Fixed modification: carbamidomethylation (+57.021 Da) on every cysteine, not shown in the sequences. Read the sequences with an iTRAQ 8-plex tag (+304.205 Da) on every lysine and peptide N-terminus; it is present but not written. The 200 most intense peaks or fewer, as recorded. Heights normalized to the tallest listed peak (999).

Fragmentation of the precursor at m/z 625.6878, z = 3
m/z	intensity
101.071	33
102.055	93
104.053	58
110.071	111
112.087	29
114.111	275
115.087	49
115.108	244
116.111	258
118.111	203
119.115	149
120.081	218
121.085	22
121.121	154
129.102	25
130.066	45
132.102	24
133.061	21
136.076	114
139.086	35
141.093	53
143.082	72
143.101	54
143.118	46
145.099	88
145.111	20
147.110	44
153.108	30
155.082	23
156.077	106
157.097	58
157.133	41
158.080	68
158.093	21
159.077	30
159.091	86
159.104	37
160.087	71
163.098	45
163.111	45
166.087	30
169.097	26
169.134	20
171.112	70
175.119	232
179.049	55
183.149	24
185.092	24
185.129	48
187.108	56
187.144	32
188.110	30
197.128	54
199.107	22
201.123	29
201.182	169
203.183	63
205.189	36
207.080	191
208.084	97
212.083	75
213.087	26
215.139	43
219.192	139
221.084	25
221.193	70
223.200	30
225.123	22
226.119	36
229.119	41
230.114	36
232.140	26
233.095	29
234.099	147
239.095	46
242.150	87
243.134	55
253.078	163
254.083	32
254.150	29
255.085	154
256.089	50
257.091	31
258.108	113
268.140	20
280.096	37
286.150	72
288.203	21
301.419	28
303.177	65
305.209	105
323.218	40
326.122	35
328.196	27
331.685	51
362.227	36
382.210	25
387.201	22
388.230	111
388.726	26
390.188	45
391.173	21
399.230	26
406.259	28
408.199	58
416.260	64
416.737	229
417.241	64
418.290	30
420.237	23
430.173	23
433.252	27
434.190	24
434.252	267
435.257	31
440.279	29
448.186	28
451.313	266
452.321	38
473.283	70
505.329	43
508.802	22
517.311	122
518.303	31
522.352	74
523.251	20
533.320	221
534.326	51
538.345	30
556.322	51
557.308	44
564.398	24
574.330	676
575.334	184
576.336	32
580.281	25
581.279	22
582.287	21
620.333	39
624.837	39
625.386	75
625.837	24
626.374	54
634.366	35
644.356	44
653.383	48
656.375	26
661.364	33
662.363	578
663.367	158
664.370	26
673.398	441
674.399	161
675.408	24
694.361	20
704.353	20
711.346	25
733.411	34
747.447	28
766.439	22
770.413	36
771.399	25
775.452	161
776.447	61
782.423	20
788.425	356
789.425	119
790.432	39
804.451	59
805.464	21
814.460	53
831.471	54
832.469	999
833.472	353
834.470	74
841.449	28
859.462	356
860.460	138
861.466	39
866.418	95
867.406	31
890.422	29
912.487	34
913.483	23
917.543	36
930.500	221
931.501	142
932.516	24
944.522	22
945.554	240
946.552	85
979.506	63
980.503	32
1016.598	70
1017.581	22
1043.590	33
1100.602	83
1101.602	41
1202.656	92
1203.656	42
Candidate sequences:
  EVELGLAADVGTLQR, confident, 99%
Chemical formula: C74[13C]7H139N22[15N]O27
Mass error: -0.0 ppm
Share of listed intensity explained: 62%
Backbone bonds with an ion: 14 of 14
Source protein: Delta(3,5)-Delta(2,4)-dienoyl-CoA isomerase, mitochondrial (C7M84_011329, A0A423T1Q3)
Residues: 174-188
Residues the ladder does not order: none
Interpreted peaks:
mz,ion
832.47,b5
574.33,y5
662.36,b3
673.40,y6
859.46,y8
788.43,y7
833.47,b5 isotope
114.11,reporter
434.25,b1
116.11,reporter
115.11,reporter
945.55,b6
175.12,y1
533.32,b2
930.50,y9
118.11,reporter
575.33,y5 isotope
775.45,b4
674.40,y6 isotope
663.37,b3 isotope
121.12,reporter
119.12,reporter
931.50,y9 isotope
860.46,y8 isotope
517.31,y4
789.43,y7 isotope
258.11,int. AAD
102.06,imm E
1202.66,b9
242.15,int. LQ
946.55,b6 isotope
1100.60,y11
834.47,b5 2nd isotope
143.08,int. AA
286.15,y2-NH3
171.11,int. LG
1016.60,b7
303.18,y2
416.26,y3
157.10,int. VG
243.13,int. EL
197.13,int. TL-H2O
814.46,b5-H2O
534.33,b2 isotope
556.32,y5-H2O
115.09,int. AA-CO
185.13,int. LA
143.12,int. LG-CO
644.36,b3-H2O
557.31,y5-NH3
505.33,a2
215.14,int. TL
1203.66,b9 isotope
229.12,int. VE
1101.60,y11 isotope
157.13,int. LA-CO
790.43,y7 2nd isotope
861.47,y8 2nd isotope
770.41,y7-H2O
634.37,a3
912.49,y9-H2O
101.07,imm Q
1043.59,y10
576.34,y5 2nd isotope
187.14,int. TL-CO
435.26,b1 isotope
159.08,int. GT
112.09,imm R-NH3
201.12,int. VE-CO
406.26,a1
841.45,y8-H2O
328.20,y6-H2O++
656.38,y6-NH3
399.23,y3-NH3
664.37,b3 2nd isotope
771.40,y7-NH3
129.10,int. VG-CO
675.41,y6 2nd isotope
913.48,y9-H2O isotope
225.12,int. EL-H2O
158.09,y1-NH3

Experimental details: The analysed material came from Penaeus vannamei. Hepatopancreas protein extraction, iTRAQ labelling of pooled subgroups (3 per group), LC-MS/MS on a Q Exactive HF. Sample details: material: hepatopancreas; treatment: white spot syndrome virus infection; time: 12 h post infection. Proteolysis: trypsin. The instrument used was Q Exactive HF.